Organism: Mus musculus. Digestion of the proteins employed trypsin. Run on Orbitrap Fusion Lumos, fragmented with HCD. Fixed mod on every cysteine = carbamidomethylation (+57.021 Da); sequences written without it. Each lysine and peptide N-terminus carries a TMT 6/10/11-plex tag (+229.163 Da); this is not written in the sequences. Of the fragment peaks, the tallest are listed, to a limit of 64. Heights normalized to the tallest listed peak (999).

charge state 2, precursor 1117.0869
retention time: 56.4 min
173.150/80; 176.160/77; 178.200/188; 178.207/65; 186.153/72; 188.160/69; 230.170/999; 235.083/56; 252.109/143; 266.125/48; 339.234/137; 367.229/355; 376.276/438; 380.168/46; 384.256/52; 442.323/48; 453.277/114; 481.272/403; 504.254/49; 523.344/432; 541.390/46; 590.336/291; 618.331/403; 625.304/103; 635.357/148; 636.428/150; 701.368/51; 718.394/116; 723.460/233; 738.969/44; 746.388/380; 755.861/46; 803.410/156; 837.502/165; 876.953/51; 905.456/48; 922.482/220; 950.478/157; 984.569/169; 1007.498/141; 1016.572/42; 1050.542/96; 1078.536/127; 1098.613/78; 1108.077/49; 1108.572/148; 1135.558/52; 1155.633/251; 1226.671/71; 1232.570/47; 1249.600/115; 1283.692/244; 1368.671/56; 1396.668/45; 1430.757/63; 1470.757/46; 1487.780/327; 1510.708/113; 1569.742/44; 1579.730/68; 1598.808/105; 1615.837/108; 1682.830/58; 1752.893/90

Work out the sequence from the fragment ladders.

The precursor ion at m/z 1117.0869 carries charge 2+, so its neutral mass is 2232.159 Da.

We read the y series from the C-terminus, starting from water plus a proton (19.018):
y1 376.276: +357.258 = K(+229.16)
y2 523.344: +147.068 = F
y3 636.428: +113.084 = L/I
y4 723.460: +87.032 = S
y5 837.502: +114.042 = N
y6 984.569: +147.067 = F
y7 1098.613: +114.044 = N
y8 1155.633: +57.020 = G
y9 1226.671: +71.038 = A
y10 1283.692: +57.021 = G
y11 1430.757: +147.065 = F
y12 1487.780: +57.023 = G
y13 1615.837: +128.057 = Q
y14 1752.893: +137.056 = H
MH+ minus the last y ion: 480.27 = a gap consistent with H + N, after taking off the terminal +229.16

Starting from a proton (1.007), the b series reads from the N-terminus:
b1 367.229: +366.222 = H with the terminal +229.16
b2 481.272: +114.043 = N
b3 618.331: +137.059 = H
b4 746.388: +128.057 = Q
b5 803.410: +57.022 = G
b6 950.478: +147.068 = F
b7 1007.498: +57.020 = G
b8 1078.536: +71.038 = A
b9 1135.558: +57.022 = G
b10 1249.600: +114.042 = N
b11 1396.668: +147.068 = F
b12 1510.708: +114.040 = N

The matching peptide is HNHQGFGAGNFNSLFK; 2232.159 Da is its calculated mass. The mass differences alone cannot distinguish L from I.

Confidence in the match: confident
Peak annotations:
cleaved tag	230.170
y1	376.276
y2	523.344
b2	481.272
b3	618.331
b4	746.388
b1	367.229
y12	1487.780
a3	590.336
y8	1155.633
y10	1283.692
y4	723.460
a6	922.482
y6	984.569
y5	837.502
b6	950.478
b5	803.410
y3	636.428
p-NH3(2+)	1108.572
int(NH)	252.109
b7	1007.498
a1	339.234
b8	1078.536
a4	718.394
b10	1249.600
a2	453.277
b12	1510.708
y13	1615.837
y13-NH3	1598.808
b10(2+)	625.304
a8	1050.542
y14	1752.893
y7	1098.613
y9	1226.671
b13-H2O	1579.730
y11	1430.757
a11	1368.671
b9	1135.558
y14(2+)	876.953
p-H2O(2+)	1108.077
int(HQ)	266.125
b10-NH3	1232.570
int(NHQ)	380.168
y12-NH3	1470.757
b12(2+)	755.861
b11	1396.668